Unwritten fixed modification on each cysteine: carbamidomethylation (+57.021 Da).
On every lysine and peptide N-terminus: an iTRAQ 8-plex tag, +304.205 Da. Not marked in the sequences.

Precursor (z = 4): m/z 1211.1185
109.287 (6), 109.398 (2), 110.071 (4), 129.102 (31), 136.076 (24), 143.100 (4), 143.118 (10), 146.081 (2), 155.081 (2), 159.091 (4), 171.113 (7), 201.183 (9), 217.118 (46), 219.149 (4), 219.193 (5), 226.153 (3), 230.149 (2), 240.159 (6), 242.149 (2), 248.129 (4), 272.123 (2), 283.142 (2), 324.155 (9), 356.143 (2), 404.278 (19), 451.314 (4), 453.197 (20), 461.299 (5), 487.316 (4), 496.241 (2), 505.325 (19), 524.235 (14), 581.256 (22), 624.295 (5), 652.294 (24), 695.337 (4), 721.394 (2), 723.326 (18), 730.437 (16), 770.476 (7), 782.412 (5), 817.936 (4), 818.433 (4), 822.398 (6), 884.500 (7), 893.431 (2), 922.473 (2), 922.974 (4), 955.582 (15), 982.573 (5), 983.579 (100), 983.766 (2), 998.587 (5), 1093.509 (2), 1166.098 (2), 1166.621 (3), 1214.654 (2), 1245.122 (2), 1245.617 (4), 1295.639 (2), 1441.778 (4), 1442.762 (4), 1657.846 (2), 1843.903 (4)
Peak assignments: y1+ +K (451.31), y3+ +RY (770.48), y5+ +LD (998.59), y7+ +TD (1214.65), y9+ +NL (1441.78), y9++ (721.39), y11+ +TD (1657.85), y12++ +W (922.47), y16++ (1166.10), y18++ +GT (1245.12), y19++ +T (1295.64), b1+ +V (404.28), b2+ +T (505.33), b4+ +PQ (730.44), b6+ +PG (884.50), b7+ +V (983.58), b2-H2O+ (487.32), a7+ (955.58), int. AV-CO (143.12), int. PG (155.08), int. AV (171.11), int. AAV (242.15), int. AAE (272.12), int. PPE (324.16), int. PEE (356.14), int. PPEE (453.20), Imm-Y (136.08), Imm-W (159.09), y12++ M+1 (922.97), y18++ M+1 (1245.62)
Top hit: VTPQPGVPPEEAGAAVAAESSTGTWTTVWTDNLTDLDRYK at M+2
Certainty: highly likely
Cleavages seen: 15 of 39
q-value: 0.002

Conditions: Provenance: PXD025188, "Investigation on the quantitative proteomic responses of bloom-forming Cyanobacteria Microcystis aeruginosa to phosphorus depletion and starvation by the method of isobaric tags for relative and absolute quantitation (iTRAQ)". Sample source (organism): Microcystis aeruginosa. Recorded for this sample: strain: FACHB-905; material: cells; medium: BG-11 with varied phosphorus; time: 7 days; mixed conditions: phosphorus 5.4 mg/L (2 replicates), 0.054 mg/L (3 replicates), 0 mg/L (3 replicates); fraction: SCX fraction 6. The proteins had been digested by trypsin. Measured on Q Exactive HF (HCD).